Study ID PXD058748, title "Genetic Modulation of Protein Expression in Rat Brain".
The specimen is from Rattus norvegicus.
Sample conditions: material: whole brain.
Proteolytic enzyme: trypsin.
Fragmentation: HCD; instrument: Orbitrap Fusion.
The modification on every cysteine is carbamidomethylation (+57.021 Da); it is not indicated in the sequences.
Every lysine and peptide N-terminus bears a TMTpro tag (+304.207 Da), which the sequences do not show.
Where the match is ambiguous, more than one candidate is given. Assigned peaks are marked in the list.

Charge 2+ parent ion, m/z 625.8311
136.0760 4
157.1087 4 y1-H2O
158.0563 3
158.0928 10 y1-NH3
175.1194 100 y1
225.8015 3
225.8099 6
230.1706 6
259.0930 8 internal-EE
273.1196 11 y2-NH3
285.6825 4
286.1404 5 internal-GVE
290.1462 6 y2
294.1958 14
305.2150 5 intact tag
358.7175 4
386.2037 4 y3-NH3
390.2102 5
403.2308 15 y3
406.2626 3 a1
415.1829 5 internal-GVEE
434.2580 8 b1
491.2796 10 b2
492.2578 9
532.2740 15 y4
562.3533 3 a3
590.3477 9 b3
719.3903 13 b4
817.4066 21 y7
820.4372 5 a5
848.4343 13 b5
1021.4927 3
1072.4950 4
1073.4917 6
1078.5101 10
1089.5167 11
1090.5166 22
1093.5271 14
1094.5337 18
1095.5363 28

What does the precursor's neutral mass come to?
That works out to 1249.648 Da: (m/z − 1.00728) × 2.

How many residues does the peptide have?
The peptide has 8 residues.

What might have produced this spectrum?
EGVEEIDR
Posterior probability: 0.99